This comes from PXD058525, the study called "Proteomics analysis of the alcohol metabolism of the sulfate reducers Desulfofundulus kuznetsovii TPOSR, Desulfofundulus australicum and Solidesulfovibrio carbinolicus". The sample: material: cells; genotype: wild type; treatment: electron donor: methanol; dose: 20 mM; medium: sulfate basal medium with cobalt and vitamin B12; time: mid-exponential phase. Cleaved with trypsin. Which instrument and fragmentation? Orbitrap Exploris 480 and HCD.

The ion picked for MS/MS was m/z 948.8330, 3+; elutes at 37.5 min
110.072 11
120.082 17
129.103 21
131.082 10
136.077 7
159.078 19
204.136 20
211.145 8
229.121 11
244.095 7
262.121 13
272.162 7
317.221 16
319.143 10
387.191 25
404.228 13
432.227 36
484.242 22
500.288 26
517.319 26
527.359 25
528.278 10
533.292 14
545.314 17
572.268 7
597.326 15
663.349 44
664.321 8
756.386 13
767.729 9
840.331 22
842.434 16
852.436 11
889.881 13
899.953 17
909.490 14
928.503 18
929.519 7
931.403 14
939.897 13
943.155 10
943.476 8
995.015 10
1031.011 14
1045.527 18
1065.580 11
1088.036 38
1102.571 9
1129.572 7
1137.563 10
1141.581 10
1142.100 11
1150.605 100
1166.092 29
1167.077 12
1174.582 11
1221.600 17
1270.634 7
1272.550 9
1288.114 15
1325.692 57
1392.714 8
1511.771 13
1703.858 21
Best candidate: LGFNIPLTGDIPDVGESSKNAAEMLKK, 60%
Neutral mass: 2843.477 Da
Peaks accounted for: 1392.714 = y13+, 1703.858 = y16+, 852.436 = y16++, 995.015 = y19++, 1045.527 = y20++, 1150.605 = y22++, 432.227 = b4+, 545.314 = b5+, 129.103 = y1-H2O+, 1102.571 = y10-NH3+, 1141.581 = y22-H2O++, 1142.100 = y22-NH3++, 528.278 = b5-NH3+, 404.228 = a4+, 943.155 = parent-NH3+++, 319.143 = internal GFN, 484.242 = internal PLTGD, 597.326 = internal PLTGDI, 120.082 = Imm-F
Likely co-fragmented peptide: SAIDQGVNYVDTAWPYHGGASEPLLGK (3+), giving 159.078 = b2+, 204.136 = y2+, 272.162 = b3+, 317.221 = y3+, 387.191 = b4+, 527.359 = y5+, 572.268 = b6+, 1325.692 = y13+, 1511.771 = y14+